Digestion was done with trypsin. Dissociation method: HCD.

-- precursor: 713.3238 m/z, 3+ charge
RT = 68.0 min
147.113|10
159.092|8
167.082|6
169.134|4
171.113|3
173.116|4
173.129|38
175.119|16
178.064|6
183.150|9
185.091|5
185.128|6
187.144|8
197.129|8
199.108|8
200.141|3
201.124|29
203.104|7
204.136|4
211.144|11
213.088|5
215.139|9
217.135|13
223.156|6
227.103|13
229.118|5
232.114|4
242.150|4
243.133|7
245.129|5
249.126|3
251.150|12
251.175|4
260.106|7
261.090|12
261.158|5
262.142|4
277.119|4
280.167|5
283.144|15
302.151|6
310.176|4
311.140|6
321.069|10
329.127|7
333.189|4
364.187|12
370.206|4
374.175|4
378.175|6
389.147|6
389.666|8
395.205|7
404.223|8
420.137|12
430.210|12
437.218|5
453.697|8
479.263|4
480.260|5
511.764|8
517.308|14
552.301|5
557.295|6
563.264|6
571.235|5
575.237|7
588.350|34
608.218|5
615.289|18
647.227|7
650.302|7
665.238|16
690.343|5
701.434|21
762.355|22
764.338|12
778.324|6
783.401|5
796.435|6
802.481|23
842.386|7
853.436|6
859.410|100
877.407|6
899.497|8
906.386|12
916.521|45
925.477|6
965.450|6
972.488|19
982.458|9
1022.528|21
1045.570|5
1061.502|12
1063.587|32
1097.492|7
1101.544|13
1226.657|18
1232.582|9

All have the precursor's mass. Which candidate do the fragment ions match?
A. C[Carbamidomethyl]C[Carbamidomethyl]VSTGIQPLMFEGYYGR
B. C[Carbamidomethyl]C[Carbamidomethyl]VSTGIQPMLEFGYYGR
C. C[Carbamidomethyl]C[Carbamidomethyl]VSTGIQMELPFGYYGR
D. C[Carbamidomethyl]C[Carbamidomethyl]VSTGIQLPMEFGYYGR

C
b and y ions matched in the spectrum: 10 for A, 11 for B, 15 for C and 11 for D.

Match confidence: very high
Peak identities: 859.41: y7; 762.36: y6; 972.49: y8; 615.29: y5; 175.12: y1; 665.24: b6; 1101.54: y9; 420.14: b3; 430.21: y7 2+; 906.39: b8; 321.07: b2; 1232.58: y10; 395.21: y3; 647.23: b6-H2O; 842.39: y7-NH3; 389.15: QME internal; 778.32: b7; 302.15: PFG internal; 378.18: y3-NH3; 608.22: b5; 374.18: MEL internal
Looks chimeric with: SIYFNTLALAGTR (2+), giving 201.12: b2; 333.19: y3; 364.19: b3; 404.22: y4; 517.31: y5; 588.35: y6; 701.43: y7; 802.48: y8; 916.52: y9; 1063.59: y10; 1226.66: y11